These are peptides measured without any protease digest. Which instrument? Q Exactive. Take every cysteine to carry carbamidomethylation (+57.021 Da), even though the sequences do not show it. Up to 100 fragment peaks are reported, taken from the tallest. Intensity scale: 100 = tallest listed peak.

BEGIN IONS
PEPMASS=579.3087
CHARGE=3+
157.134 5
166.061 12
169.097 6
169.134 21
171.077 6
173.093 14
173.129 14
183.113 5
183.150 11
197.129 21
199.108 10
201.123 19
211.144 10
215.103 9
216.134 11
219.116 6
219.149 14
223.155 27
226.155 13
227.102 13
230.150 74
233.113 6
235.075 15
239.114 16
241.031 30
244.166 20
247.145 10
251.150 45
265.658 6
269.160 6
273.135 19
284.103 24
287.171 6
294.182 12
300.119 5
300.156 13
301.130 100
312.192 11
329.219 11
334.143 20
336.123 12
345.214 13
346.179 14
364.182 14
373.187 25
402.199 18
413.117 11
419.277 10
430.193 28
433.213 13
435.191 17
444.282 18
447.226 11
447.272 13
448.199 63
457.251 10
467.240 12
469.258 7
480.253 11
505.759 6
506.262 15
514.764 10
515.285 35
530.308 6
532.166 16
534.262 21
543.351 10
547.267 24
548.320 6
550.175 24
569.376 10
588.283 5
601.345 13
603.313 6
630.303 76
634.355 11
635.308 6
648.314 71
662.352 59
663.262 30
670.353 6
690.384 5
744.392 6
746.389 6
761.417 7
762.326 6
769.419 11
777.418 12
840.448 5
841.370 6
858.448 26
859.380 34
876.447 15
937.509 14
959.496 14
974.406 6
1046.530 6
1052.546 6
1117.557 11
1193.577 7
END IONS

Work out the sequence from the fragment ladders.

With a charge of 3+, the precursor at m/z 579.3087 amounts to 1734.904 Da as a neutral molecule.

y series (read from the C-terminus; start 19.018, water plus a proton):
y2 244.166: +225.148 = a gap that may be K + P (this step gives no order)
y3 345.214: +101.048 = T
y4 444.282: +99.068 = V
y5 543.351: +99.069 = V
y6 690.384: +147.033 = M(+15.99)
y7 777.418: +87.034 = S
The last y ion falls 958.49 short of MH+, which corresponds to residues not identified by this step

The b ladder begins at 1.007 (a proton) and is read from the N-terminus:
b2 301.130: +300.123 = a gap that may be H + Y, or N + W (this step gives no order)
b3 448.199: +147.069 = F
b4 547.267: +99.068 = V
b5 648.314: +101.047 = T
b7 858.448: +210.134 = a gap that may be L/I + P (this step gives no order)
b8 959.496: +101.048 = T
b9 1046.530: +87.034 = S
b10 1193.577: +147.047 = M(+15.99)

These steps get as far as <300.123>FVT<210.134>TSM[+15.9949]VVT<225.148>, leaving the gaps open.

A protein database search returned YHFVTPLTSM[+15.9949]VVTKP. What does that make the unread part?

YH accounts for the 300.123 gap (calc. 300.122).
PL accounts for the 210.134 gap (calc. 210.137).
KP accounts for the 225.148 gap (calc. 225.148).
Peptide mass: 1734.901 Da (calculated).

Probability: 99%
Fragment assignments:
y2-H2O: 226.155
y2: 244.166
a2: 273.135
int(TPL-H2O): 294.182
b2: 301.130
int(TPL): 312.192
int(VTK): 329.219
int(SM[+15.9949]V): 334.143
int(TSM[+15.9949]): 336.123
y3: 345.214
int(M[+15.9949]VV): 346.179
b6-H2O^2+: 364.182
b6^2+: 373.187
int(SM[+15.9949]VV): 433.213
int(TSM[+15.9949]V): 435.191
y4: 444.282
int(M[+15.9949]VVT): 447.226
b3: 448.199
b8^2+: 480.253
b9-H2O^2+: 514.764
y5: 543.351
b4: 547.267
b10-H2O^2+: 588.283
b5-H2O: 630.303
b5: 648.314
y6: 690.384
y7: 777.418
b7-H2O: 840.448
b7: 858.448
b8: 959.496
b9: 1046.530
b10: 1193.577